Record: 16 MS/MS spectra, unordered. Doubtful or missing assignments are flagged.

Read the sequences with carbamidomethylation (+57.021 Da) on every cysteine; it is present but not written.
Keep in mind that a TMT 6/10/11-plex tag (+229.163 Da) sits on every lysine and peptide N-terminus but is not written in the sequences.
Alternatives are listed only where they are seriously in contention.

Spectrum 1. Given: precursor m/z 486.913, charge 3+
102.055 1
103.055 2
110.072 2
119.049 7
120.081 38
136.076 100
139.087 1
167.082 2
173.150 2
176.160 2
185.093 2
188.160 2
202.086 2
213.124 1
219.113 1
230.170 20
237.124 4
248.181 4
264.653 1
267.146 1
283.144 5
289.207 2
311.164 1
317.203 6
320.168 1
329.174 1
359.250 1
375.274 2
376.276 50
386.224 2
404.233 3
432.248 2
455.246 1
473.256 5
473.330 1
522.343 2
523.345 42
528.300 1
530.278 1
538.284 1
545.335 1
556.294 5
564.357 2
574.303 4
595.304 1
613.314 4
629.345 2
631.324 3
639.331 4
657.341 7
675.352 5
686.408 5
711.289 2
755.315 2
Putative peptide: SSS(+79.97)TTYFK [75%]; else SSST(+79.97)TYFK [10%]; else SS(+79.97)STTYFK [10%]
The fragments leave the site open.
From protein: Adhesion G-protein coupled receptor G6 (ADGRG6, Q86SQ4); Residues: 1179-1186
Peak assignments, assuming the first: 136.076 [imm Y]; 376.276 [y1+]; 523.345 [y2+]; 120.081 [imm F]; 230.170 [whole tag]; 317.203 [b1+]; 686.408 [y3+]; 473.256 [b3-H3PO4+]; 675.352 [b5-H3PO4+]; 574.303 [b4-H3PO4+]; 404.233 [b2+]; 755.315 [b5-H2O+]; 289.207 [a1+]; 386.224 [b2-H2O+]; 359.250 [y1-NH3+]

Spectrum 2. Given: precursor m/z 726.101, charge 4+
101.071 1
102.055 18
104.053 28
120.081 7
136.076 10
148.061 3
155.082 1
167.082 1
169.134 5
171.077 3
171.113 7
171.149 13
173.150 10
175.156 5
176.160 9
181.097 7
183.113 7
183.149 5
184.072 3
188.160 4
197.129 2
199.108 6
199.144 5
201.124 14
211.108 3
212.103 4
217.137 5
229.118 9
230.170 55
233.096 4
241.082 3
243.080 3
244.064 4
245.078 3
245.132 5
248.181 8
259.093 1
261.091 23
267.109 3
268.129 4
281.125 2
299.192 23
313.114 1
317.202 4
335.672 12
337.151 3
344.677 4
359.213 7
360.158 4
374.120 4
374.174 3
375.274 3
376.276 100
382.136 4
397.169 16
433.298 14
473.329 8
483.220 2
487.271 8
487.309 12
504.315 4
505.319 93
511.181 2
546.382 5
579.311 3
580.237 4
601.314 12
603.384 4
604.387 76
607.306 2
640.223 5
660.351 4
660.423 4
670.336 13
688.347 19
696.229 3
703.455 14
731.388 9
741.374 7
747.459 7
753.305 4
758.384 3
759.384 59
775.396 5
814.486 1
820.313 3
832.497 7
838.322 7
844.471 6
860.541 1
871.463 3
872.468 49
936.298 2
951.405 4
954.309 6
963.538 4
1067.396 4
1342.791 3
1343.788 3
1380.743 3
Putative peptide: EQNSALPTSS(+79.97)QDEELMEVVEK [55%]; else EQNSALPTS(+79.97)SQDEELMEVVEK [30%]; else EQNSALPT(+79.97)SSQDEELMEVVEK [15%]
The fragments leave the site open.
From protein: Serine/arginine repetitive matrix protein 2 (SRRM2, Q9UQ35); Residues: 1224-1244
Peak assignments, assuming the first: 376.276 [y1+]; 505.319 [y2+]; 604.387 [y3+]; 759.384 [b5+]; 230.170 [whole tag]; 872.468 [b6+]; 104.053 [imm M]; 261.091 [int(ME)]; 688.347 [b4+]; 102.055 [imm E]; 703.455 [y4+]; 201.124 [int(EV-CO)]; 670.336 [b4-H2O+]; 171.149 [int(VV-CO)]; 487.309 [y2-H2O+]; 601.314 [b3+]; 731.388 [a5+]; 229.118 [int(EV)]; 487.271 [b2+]; 832.497 [y5+]; 171.113 [int(PT-CO)]; 359.213 [b1+]; 741.374 [b5-H2O+]; 181.097 [int(PT-H2O)]; 199.108 [int(PT)]; 844.471 [a6+]; 245.132 [int(LM)]; 217.137 [int(LM-CO)]; 199.144 [int(VV)]; 233.096 [int(ME-CO)]; 660.351 [a4+]; 374.120 [int(DEE)]; 963.538 [y6+]; 360.158 [int(MEV)]; 374.174 [int(ELM)]; 245.078 [int(DE)]; 243.080 [int(ME-H2O)]; 241.082 [int(EE-H2O)]; 211.108 [int(EV-H2O)]; 696.229 [int(PTSS(+79.97)QD)]; 259.093 [int(EE)]; 101.071 [imm Q]; 814.486 [y5-H2O+]

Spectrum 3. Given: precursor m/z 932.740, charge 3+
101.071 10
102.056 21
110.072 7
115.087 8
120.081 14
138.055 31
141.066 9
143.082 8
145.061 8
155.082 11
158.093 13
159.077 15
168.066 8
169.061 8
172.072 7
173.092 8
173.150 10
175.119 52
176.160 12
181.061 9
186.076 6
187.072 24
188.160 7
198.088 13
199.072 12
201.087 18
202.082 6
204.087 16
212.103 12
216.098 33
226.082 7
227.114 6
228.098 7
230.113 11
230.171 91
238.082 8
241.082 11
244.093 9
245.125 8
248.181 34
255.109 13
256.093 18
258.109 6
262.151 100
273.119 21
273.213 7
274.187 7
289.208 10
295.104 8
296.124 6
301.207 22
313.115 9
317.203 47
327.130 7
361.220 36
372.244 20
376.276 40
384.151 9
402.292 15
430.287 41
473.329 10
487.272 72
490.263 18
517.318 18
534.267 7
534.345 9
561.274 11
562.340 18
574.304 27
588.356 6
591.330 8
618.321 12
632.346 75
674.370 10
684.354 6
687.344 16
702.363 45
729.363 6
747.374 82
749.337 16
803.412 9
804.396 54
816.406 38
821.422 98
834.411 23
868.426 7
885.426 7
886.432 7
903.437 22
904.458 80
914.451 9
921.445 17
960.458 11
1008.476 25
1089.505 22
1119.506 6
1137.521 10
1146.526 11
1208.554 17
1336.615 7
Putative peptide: no confident match

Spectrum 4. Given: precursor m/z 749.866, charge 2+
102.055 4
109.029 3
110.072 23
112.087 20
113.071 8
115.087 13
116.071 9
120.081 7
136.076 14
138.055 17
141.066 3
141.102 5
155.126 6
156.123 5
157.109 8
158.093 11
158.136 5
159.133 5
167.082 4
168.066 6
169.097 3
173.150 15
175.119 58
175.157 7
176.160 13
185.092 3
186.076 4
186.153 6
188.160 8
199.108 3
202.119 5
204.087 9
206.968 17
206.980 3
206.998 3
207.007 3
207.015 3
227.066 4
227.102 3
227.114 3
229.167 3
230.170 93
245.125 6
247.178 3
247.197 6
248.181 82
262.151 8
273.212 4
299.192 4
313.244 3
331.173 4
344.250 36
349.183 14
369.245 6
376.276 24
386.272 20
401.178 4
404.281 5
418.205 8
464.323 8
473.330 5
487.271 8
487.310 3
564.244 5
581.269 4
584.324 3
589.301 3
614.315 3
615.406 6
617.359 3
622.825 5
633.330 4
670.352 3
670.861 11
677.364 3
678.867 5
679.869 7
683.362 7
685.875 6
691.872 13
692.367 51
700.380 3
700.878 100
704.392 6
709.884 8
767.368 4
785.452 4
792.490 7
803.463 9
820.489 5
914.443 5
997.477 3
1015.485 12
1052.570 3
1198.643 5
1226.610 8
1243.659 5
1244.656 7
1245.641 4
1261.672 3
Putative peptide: RTFSVYS(+79.97)SSR [95%]
Chemical formula: C59[13C]4H101N17[15N]O22P; From protein: Vacuolar protein sorting-associated protein 51 homolog (VPS51, Q9UID3); Residues: 646-655
Peak assignments: 700.878 [precursor-H3PO4++]; 230.170 [whole tag]; 175.119 [y1+]; 112.087 [imm R-NH3]; 386.272 [b1+]; 136.076 [imm Y]; 349.183 [y3+]; 1015.485 [y9-H3PO4+]; 158.093 [y1-NH3+]; 803.463 [b5-NH3+]; 262.151 [y2+]; 157.109 [y1-H2O+]; 418.205 [y4-H3PO4+]; 120.081 [imm F]; 792.490 [a5+]; 704.392 [b4-NH3+]; 245.125 [y2-NH3+]; 820.489 [b5+]; 914.443 [y8-H3PO4+]; 767.368 [y7-H3PO4+]; 581.269 [y5-H3PO4+]; 331.173 [y3-H2O+]; 1052.570 [b7-H3PO4+]; 617.359 [b3-NH3+]

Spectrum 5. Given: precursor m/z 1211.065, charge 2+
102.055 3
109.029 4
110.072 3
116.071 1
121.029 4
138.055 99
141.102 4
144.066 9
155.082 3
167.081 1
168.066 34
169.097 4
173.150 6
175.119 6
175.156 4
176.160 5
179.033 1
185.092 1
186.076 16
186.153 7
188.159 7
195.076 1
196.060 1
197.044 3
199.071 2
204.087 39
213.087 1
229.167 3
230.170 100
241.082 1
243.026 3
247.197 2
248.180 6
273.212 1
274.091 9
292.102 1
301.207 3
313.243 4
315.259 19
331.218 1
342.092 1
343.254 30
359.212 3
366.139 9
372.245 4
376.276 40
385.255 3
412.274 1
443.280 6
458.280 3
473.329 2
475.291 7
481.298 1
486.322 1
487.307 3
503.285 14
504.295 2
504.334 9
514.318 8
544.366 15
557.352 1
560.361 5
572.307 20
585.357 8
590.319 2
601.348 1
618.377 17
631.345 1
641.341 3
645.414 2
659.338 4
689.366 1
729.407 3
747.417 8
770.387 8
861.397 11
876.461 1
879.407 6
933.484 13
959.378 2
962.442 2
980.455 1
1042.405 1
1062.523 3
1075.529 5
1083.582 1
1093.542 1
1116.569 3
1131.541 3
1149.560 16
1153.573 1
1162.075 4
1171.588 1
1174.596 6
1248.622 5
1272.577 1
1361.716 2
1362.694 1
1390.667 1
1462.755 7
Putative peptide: LCSS(+79.97)SDTLVSEGEENQK [60%]; else LCS(+79.97)SSDTLVSEGEENQK [20%]; else LCSSS(+79.97)DTLVSEGEENQK [15%]
The fragments leave the site open.
From protein: Protein FAM83B (FAM83B, Q5T0W9); Residues: 800-816
Peak assignments, assuming the first: 230.170 [whole tag]; 376.276 [y1+]; 343.254 [b1+]; 572.307 [b3-H2O+]; 315.259 [a1+]; 618.377 [y3+]; 1149.560 [y8+]; 503.285 [b2+]; 933.484 [y6+]; 861.397 [b6-H3PO4+]; 504.334 [y2+]; 747.417 [y4+]; 1462.755 [y11+]; 475.291 [a2+]; 1174.596 [b9-H3PO4+]; 1248.622 [y9+]; 1075.529 [b8-H3PO4+]; 659.338 [b4-H3PO4+]; 1162.075 [precursor-H3PO4++]; 487.307 [y2-NH3+]; 1062.523 [y7+]; 102.055 [imm E]; 729.407 [y4-H2O+]; 1131.541 [y8-H2O+]; 590.319 [b3+]; 959.378 [b6+]; 962.442 [b7-H3PO4+]; 504.295 [b2+ isotope]; 1361.716 [y10+]; 876.461 [y5+]; 486.322 [y2-H2O+]; 1390.667 [b11-H3PO4+]; 601.348 [y3-NH3+]; 1042.405 [b7-H2O+]; 1272.577 [b9+]

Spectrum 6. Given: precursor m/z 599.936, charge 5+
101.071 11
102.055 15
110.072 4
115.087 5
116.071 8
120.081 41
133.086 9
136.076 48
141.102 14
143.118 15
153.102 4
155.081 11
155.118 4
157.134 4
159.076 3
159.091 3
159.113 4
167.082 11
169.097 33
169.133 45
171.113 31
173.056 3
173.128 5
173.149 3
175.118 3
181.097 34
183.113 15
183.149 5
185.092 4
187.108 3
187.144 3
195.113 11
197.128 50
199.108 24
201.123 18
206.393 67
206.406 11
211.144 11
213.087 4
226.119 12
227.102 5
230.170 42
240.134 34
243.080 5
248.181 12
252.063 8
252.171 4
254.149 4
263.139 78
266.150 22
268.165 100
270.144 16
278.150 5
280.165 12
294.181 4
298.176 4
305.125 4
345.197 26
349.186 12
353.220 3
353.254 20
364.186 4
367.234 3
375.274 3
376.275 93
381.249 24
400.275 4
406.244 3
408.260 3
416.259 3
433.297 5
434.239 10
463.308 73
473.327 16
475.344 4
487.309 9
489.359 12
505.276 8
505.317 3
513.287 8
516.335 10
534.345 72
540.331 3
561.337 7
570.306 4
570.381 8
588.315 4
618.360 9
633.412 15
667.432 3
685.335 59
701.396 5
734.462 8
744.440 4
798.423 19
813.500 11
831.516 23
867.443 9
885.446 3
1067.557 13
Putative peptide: unknown

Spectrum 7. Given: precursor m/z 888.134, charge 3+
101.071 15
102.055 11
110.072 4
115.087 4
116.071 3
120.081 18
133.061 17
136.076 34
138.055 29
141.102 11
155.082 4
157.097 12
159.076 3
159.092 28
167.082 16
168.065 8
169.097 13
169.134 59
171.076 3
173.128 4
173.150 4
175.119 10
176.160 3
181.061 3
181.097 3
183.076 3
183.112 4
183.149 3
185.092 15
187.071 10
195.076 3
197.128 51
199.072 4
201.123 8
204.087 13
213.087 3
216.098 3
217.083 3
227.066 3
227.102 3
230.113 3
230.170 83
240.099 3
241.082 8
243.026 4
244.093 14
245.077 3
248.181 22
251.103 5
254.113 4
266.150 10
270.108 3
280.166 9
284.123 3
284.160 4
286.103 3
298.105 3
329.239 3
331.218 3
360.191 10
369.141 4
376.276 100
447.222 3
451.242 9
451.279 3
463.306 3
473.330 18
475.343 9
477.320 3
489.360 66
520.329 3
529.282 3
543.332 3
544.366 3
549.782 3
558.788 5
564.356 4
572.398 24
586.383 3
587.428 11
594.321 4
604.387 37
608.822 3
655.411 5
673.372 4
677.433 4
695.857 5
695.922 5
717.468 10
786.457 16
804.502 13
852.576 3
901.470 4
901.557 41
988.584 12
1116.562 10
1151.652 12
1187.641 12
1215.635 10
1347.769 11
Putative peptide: none found

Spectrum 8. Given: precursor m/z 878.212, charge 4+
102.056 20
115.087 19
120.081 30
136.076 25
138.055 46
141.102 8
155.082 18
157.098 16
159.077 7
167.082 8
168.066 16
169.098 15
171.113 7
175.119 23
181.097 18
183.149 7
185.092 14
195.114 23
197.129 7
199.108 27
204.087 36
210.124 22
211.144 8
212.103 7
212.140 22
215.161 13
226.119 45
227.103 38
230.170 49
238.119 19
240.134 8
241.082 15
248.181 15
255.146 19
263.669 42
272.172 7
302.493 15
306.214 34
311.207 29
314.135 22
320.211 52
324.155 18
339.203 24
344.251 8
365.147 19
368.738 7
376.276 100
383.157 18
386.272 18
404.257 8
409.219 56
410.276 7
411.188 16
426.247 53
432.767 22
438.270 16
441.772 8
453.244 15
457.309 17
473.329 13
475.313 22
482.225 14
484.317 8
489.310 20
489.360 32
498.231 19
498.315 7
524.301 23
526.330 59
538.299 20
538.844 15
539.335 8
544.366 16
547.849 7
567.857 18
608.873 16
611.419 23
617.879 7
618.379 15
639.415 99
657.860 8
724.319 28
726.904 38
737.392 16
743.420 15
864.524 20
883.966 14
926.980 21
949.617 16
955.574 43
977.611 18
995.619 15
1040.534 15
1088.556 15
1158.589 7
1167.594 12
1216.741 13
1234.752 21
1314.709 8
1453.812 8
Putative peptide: unidentified

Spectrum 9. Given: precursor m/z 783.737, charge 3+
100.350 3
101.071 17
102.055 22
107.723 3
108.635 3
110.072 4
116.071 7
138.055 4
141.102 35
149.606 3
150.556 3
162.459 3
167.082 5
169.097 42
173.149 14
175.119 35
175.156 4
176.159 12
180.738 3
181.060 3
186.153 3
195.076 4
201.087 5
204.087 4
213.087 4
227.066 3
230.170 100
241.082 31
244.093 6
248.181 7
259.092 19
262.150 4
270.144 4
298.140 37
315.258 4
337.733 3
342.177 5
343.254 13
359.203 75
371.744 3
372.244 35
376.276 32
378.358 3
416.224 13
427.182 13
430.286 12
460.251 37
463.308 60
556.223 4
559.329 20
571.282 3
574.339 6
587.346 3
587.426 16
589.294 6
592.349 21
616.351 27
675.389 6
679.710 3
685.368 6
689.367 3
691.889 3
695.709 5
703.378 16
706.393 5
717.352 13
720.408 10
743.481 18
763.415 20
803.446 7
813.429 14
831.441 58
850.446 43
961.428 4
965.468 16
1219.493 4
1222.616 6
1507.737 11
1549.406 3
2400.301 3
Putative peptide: no peptide assigned

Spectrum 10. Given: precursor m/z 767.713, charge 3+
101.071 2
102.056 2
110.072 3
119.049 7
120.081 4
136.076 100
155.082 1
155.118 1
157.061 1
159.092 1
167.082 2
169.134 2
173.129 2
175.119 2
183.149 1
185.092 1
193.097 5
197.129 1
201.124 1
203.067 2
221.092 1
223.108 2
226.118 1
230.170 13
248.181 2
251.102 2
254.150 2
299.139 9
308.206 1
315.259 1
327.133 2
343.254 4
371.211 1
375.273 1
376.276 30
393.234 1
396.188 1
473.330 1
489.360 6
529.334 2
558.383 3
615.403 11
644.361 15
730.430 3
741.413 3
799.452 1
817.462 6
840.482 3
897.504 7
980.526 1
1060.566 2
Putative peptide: LWDPVGYYYSDGS(+79.97)LK [98%]
Chemical formula: C100[13C]8H156N19[15N]2O32P; From protein: Semaphorin-4C (SEMA4C, Q9C0C4); Residues: 730-744
Peak assignments: 136.076 [imm Y]; 376.276 [y1+]; 644.361 [b3+]; 230.170 [whole tag]; 615.403 [y4-H3PO4+]; 299.139 [int(YY-CO)]; 897.504 [b6+]; 489.360 [y2+]; 817.462 [y6-H3PO4+]; 193.097 [int(GY-CO)]; 343.254 [b1+]; 730.430 [y5-H3PO4+]; 558.383 [y3-H3PO4+]; 741.413 [b4+]; 840.482 [b5+]; 327.133 [int(YY)]; 1060.566 [b7+]; 169.134 [int(PV-CO)]; 223.108 [int(YS-CO)]; 251.102 [int(YS)]; 529.334 [b2+]; 254.150 [int(PVG)]; 203.067 [int(SD)]; 315.259 [a1+]; 197.129 [int(PV)]; 980.526 [y7-H3PO4+]; 221.092 [int(GY)]; 308.206 [y4-H3PO4++]; 159.092 [imm W]

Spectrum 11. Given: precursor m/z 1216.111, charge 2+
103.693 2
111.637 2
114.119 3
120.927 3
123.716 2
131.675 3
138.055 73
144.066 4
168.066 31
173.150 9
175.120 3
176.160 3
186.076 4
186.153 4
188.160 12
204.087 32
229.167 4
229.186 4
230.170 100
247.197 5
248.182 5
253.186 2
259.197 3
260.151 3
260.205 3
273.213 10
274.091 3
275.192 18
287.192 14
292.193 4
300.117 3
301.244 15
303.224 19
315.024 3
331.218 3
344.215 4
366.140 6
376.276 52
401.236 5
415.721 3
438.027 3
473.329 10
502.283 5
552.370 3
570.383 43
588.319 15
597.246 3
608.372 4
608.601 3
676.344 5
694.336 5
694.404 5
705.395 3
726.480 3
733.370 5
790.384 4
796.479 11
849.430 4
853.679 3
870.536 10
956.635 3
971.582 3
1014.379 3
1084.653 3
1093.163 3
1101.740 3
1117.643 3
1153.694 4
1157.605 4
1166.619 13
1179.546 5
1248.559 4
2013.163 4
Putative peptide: GGGTSSGGSSTNS(+79.97)LTGSRPPK at M+1 [90%]
Chemical formula: C90[13C]8H167N28[15N]2O39P; From protein: Early estrogen-induced gene 1 protein (EEIG1, Q5T9C2); Residues: 177-197
Peak assignments: 230.170 [whole tag]; 376.276 [y1+]; 570.383 [y3+]; 287.192 [b1+]; 1166.619 [precursor-H3PO4++]; 796.479 [y5-NH3+]; 473.329 [y2+]; 870.536 [y6+]; 502.283 [b4+]; 401.236 [b3+]; 1179.546 [b12+]; 733.370 [b7+]; 676.344 [b6+]; 790.384 [b8+]; 344.215 [b2+]; 1153.694 [y9-H3PO4+]; 849.430 [y14++]; 1248.559 [b13-H3PO4+]; 552.370 [y3-H2O+]; 726.480 [y4+]; 259.197 [a1+]; 971.582 [y7+]

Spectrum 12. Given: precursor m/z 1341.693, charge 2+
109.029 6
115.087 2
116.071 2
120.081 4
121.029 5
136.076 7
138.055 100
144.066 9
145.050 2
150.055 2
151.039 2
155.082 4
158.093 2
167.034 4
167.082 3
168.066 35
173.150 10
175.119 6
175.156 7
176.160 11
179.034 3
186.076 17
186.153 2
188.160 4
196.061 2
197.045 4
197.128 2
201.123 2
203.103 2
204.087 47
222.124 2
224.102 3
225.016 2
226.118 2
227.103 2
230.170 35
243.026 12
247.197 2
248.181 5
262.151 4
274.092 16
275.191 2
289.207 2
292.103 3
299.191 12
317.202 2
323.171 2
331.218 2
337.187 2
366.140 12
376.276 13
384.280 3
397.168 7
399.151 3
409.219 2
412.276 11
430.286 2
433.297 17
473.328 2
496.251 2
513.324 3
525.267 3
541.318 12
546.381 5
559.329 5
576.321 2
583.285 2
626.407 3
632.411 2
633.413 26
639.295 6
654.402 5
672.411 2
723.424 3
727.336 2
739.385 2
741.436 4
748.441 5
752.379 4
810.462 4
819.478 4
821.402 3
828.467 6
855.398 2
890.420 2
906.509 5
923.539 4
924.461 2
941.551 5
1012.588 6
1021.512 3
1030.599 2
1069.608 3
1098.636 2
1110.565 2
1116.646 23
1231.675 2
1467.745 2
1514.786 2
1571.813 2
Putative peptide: not identified

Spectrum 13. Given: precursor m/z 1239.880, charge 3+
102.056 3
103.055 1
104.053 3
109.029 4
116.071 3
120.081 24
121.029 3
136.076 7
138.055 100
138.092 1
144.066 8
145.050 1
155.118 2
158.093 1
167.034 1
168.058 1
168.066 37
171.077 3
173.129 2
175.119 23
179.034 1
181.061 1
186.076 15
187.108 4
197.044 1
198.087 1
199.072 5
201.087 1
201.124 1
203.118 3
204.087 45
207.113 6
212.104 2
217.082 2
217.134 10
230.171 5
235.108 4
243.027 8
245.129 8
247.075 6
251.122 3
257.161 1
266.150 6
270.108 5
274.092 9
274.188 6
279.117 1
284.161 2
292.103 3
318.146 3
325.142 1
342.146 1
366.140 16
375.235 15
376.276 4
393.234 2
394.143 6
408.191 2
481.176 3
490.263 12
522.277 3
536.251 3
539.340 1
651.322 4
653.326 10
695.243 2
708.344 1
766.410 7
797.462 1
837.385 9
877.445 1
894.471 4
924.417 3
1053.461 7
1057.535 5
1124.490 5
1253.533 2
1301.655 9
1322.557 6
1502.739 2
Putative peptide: none found

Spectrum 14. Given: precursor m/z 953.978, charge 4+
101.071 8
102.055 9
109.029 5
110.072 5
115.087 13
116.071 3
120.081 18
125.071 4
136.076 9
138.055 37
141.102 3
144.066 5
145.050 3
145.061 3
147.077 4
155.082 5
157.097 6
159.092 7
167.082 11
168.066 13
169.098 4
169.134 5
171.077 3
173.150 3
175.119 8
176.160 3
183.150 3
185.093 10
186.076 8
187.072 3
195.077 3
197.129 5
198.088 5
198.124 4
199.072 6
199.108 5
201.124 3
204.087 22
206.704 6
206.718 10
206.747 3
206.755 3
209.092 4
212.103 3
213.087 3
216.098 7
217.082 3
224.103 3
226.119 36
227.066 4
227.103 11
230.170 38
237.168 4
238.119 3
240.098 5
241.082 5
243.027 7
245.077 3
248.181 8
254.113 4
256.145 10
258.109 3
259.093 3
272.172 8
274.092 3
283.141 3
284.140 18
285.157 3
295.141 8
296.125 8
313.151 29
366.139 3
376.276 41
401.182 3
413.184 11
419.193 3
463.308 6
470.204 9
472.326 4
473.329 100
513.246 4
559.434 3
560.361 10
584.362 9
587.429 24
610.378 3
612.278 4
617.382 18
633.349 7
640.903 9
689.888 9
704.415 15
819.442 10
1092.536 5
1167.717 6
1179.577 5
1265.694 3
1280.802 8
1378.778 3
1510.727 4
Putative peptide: no reliable match

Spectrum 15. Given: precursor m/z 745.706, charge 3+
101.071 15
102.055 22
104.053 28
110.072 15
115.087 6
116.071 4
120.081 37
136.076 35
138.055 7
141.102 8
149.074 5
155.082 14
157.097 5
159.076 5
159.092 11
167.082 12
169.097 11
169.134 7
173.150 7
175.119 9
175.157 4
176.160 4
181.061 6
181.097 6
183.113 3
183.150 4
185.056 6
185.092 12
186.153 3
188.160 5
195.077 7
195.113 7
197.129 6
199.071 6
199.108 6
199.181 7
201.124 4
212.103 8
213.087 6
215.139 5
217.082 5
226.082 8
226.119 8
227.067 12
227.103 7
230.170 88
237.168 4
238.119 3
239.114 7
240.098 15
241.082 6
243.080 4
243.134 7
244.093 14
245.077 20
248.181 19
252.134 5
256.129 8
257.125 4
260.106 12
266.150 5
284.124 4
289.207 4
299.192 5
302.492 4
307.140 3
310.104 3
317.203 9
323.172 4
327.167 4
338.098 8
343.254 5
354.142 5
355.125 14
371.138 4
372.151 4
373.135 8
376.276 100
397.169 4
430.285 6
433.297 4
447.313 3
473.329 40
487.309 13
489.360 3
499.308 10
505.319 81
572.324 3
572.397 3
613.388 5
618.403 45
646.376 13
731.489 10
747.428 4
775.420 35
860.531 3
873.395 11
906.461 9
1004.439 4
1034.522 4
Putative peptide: SLS(+79.97)FEMQQDELIEK [98%]
Chemical formula: C89[13C]8H158N19[15N]2O34PS; From protein: Influenza virus NS1A-binding protein (IVNS1ABP, Q9Y6Y0); Residues: 336-349
Peak assignments: 376.276 [y1+]; 230.170 [whole tag]; 505.319 [y2+]; 618.403 [y3+]; 120.081 [imm F]; 775.420 [b5-H3PO4+]; 104.053 [imm M]; 102.055 [imm E]; 101.071 [imm Q]; 355.125 [int(QDE-H2O)]; 487.309 [y2-H2O+]; 646.376 [b4-H3PO4+]; 873.395 [b5+]; 499.308 [b3-H3PO4+]; 731.489 [y4+]; 317.203 [b1+]; 906.461 [b6-H3PO4+]; 373.135 [int(QDE)]; 430.285 [b2+]; 1034.522 [b7-H3PO4+]; 1004.439 [b6+]; 289.207 [a1+]; 372.151 [int(QQD)]; 860.531 [y5+]

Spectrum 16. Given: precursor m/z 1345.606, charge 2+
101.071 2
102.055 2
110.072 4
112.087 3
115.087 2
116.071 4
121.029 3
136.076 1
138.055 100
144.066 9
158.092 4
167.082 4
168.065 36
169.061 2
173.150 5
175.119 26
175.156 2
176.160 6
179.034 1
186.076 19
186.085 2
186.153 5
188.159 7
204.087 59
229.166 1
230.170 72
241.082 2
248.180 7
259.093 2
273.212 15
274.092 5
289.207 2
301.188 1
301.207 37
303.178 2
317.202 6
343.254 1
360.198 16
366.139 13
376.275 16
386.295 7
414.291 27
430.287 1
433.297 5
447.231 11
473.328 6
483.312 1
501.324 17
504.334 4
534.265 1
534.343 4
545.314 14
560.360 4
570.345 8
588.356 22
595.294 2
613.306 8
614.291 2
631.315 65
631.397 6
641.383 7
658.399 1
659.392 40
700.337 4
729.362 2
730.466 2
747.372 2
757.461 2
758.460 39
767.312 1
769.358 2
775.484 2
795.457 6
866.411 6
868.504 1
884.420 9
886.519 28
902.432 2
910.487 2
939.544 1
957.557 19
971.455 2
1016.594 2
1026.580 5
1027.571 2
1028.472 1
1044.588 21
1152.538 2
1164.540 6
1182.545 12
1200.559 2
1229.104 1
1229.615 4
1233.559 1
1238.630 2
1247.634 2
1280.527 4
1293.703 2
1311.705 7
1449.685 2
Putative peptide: unknown

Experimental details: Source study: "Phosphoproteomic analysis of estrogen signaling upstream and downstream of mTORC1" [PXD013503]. This sample is of Homo sapiens origin. Instrument of acquisition: Q Exactive.